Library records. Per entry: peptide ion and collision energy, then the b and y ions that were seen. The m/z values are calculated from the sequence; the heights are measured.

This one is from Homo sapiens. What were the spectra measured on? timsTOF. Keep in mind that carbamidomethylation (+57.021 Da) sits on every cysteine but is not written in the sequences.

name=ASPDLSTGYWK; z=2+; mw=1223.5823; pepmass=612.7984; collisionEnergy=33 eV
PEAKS
333.192[37] y2+
371.156[100] b4+
484.240[40] b5+
496.255[40] y3+
553.277[46] y4+
571.272[32] b6+
654.325[72] y5+
672.320[33] b7+
741.357[57] y6+
854.441[56] y7+
892.405[25] b9+
969.468[86] y8+
1066.520[42] y9+
1153.552[38] y10+

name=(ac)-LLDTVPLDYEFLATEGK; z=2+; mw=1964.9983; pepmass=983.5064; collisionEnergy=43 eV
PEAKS
384.213[42] b3+
434.225[73] y4+
485.261[76] b4+
505.262[26] y5+
584.329[100] b5+
765.414[54] y7+
794.466[48] b7+
909.493[37] b8+
1172.547[35] y10+
1285.631[39] y11+
1382.684[50] y12+

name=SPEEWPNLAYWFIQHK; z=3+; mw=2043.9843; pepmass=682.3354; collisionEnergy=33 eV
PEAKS
314.135[39] b3+
412.230[29] y3+
429.735[37] y6++
443.177[26] b4+
525.314[26] y4+
603.327[24] y9++
629.257[30] b5+
660.348[28] y10++
672.383[36] y5+
708.875[100] y11++
726.309[28] b6+
801.914[26] y12++
840.352[23] b7+
858.462[24] y6+
953.436[18] b8+
979.483[27] y15++
1021.525[45] y7+
1024.473[39] b9+
1092.562[16] y8+
1187.537[14] b10+
1205.647[23] y9+
1373.616[10] b11+
1416.742[19] y11+

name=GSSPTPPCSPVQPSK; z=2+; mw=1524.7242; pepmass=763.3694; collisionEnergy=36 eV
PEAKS
234.145[64] y2+
331.198[83] y3+
430.193[72] b5+
459.256[69] y4+
527.246[44] b6+
655.377[100] y6+
742.409[59] y7+
784.329[62] b8+
999.493[45] y9+
1067.483[68] b11+
1096.546[42] y10+
1195.541[92] b12+
1197.593[32] y11+
1379.626[26] b14+

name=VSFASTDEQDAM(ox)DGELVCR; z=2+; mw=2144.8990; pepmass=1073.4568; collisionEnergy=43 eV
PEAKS
335.150[39] y2+
405.213[61] b4+
547.302[55] y4+
676.345[72] y5+
708.320[74] b7+
733.366[67] y6+
848.393[76] y7+
965.421[44] b9+
995.428[28] y8+
1066.466[100] y9+
1080.448[32] b10+
1151.485[76] b11+
1181.493[62] y10+
1309.551[49] y11+

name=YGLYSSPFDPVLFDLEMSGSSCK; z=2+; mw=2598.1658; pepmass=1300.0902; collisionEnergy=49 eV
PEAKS
584.271[100] b5+
625.261[24] y6+
756.302[41] y7+
915.425[24] b8+
1030.452[49] b9+
1113.455[95] y10+
1569.729[27] y14+

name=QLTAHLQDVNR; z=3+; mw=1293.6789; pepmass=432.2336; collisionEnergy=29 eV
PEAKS
289.162[66] y2+
388.230[93] y3+
441.233[81] y7++
503.257[20] y4+
527.275[68] y9++
551.294[81] b5+
583.817[55] y10++
631.316[97] y5+
664.378[58] b6+
744.400[100] y6+
881.459[42] y7+
952.496[35] y8+
1053.544[43] y9+

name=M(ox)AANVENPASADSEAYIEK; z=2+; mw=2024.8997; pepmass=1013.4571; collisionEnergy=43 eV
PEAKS
389.239[65] y3+
404.160[89] b4+
503.228[44] b5+
552.303[100] y4+
623.340[64] y5+
632.271[76] b6+
746.314[92] b7+
752.383[50] y6+
914.404[92] b9+
954.441[95] y8+
1001.436[36] b10+
1025.479[58] y9+
1072.473[58] b11+
1112.511[50] y10+
1274.532[62] b13+
1280.600[88] y12+
1394.643[83] y13+
1403.574[78] b14+
1474.611[90] b15+
1523.686[50] y14+

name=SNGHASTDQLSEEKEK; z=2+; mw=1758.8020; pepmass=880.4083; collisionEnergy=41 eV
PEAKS
396.163[36] b4+
404.250[67] y3+
467.200[54] b5+
554.232[44] b6+
655.279[49] b7+
662.336[43] y5+
749.368[25] y6+
770.306[90] b8+
862.452[40] y7+
898.365[54] b9+
990.510[41] y8+
1011.449[100] b10+
1227.524[33] b12+
1293.617[23] y11+
1356.566[30] b13+
1364.654[36] y12+

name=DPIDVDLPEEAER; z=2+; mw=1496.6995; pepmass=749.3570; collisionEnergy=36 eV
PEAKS
326.171[95] b3+
375.199[24] y3+
441.198[48] b4+
504.241[72] y4+
540.266[96] b5+
633.284[46] y5+
655.293[42] b6+
730.337[98] y6+
768.377[60] b7+
843.421[36] y7+
958.448[100] y8+
1057.516[30] y9+
1172.543[40] y10+
1194.552[20] b11+
1285.627[61] y11+

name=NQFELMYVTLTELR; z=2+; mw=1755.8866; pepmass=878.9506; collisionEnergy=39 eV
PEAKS
243.109[29] b2+
288.203[42] y2+
390.177[24] b3+
417.246[66] y3+
518.293[62] y4+
519.220[82] b4+
631.377[89] y5+
632.304[37] b5+
732.425[100] y6+
763.344[28] b6+
831.493[76] y7+
926.408[45] b7+
994.557[79] y8+
1025.476[36] b8+
1125.597[32] y9+
1238.681[28] y10+
1239.608[35] b10+
1367.724[21] y11+
1514.792[56] y12+

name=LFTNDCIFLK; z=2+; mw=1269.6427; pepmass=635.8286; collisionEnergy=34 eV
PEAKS
362.207[54] b3+
520.349[68] y4+
680.380[32] y5+
795.407[51] y6+
909.450[100] y7+
1010.498[45] y8+
1011.460[45] b8+
1157.566[67] y9+

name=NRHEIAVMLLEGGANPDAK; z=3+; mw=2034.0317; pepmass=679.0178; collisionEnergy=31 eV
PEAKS
325.672[57] b5++
361.191[52] b6++
410.725[66] b7++
430.230[74] y4+
476.245[100] b8++
532.787[42] b9++
537.253[12] b4+
542.785[27] y11++
544.273[26] y5+
589.329[40] b10++
608.306[28] y12++
615.310[29] y6+
650.337[16] b5+
653.850[47] b11++
672.331[32] y7+
682.361[38] b12++
721.374[14] b6+
729.353[80] y8+
746.390[32] b14++
803.412[21] b15++
820.442[54] b7+
851.938[41] b16++
858.395[19] y9+
944.970[29] b18++
951.483[12] b8+
971.479[25] y10+
1064.567[19] b9+
1084.563[32] y11+
1177.651[10] b10+